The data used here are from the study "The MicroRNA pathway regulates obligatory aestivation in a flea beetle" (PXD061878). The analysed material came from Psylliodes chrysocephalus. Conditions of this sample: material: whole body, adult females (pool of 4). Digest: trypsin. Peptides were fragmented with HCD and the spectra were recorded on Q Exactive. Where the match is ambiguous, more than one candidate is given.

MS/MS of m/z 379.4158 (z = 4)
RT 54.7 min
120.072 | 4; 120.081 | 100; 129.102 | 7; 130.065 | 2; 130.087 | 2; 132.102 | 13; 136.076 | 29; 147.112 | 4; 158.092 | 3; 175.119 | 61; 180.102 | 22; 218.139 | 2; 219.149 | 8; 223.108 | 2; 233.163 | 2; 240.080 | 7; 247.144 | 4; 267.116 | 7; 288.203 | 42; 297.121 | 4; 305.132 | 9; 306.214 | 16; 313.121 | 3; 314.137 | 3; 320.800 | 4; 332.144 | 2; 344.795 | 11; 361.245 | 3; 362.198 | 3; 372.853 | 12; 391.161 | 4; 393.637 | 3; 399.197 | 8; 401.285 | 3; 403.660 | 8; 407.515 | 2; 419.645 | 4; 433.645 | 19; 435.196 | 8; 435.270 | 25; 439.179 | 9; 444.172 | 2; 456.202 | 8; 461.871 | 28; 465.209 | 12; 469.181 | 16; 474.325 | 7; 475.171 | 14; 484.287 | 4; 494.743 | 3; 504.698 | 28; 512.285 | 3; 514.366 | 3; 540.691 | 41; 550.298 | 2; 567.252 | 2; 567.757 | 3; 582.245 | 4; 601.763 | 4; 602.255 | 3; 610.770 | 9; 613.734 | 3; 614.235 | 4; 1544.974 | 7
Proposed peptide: MYSGFGGQVDFIR, carrying a calcium ion in place of two protons (+37.947 Da) at an undetermined site
Est. probability: 90%
Measured neutral mass: 1513.634 Da
Peak labels: 175.119 -> y1+; 288.203 -> y2+; 435.270 -> y3+; 218.139 -> y3++; 465.209 -> y8++; 567.252 -> y10++; 610.770 -> y11++; 158.092 -> y1-NH3+; 456.202 -> y8-H2O++; 601.763 -> y11-H2O++; 602.255 -> y11-NH3++; 267.116 -> a2+; 120.081 -> imm(F); 136.076 -> imm(Y); 567.757 -> y10++ iso1